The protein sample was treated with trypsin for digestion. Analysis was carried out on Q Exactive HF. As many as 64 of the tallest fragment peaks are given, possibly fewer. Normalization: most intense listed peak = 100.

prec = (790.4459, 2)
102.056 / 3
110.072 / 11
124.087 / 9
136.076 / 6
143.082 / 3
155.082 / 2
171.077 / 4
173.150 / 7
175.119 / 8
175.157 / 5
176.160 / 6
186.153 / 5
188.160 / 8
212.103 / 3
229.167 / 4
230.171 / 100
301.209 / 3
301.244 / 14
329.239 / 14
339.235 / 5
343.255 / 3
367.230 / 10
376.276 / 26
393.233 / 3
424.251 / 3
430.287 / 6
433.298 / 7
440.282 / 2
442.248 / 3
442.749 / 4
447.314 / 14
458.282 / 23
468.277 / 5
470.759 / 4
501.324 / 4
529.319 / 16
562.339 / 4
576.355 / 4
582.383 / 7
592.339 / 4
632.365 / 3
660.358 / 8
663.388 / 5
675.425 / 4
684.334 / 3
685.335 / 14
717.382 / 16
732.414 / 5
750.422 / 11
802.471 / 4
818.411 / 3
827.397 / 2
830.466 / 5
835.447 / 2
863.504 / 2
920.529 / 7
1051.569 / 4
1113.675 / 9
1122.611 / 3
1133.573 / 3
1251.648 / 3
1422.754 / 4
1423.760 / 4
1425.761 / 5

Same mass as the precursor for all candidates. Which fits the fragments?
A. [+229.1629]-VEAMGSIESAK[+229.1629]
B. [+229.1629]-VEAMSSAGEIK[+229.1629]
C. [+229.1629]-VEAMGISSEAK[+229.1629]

Option C. Matched b and y ion counts: 14 for A, 10 for B and 17 for C.

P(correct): 99%
What each peak is: cleaved tag 230.171, y1 376.276, b2 458.282, b5 717.382, b3 529.319, b1 329.239, a1 301.244, y2 447.314, y5 750.422, b4 660.358, y7 920.529, a2 430.287, b6 830.466, y4 663.388, y5-H2O 732.414, a3 501.324, a6 802.471, y3 576.355, y8 1051.569, b9 1133.573, y10 1251.648, E immonium 102.056, y9 1122.611, a4 632.365, y6 863.504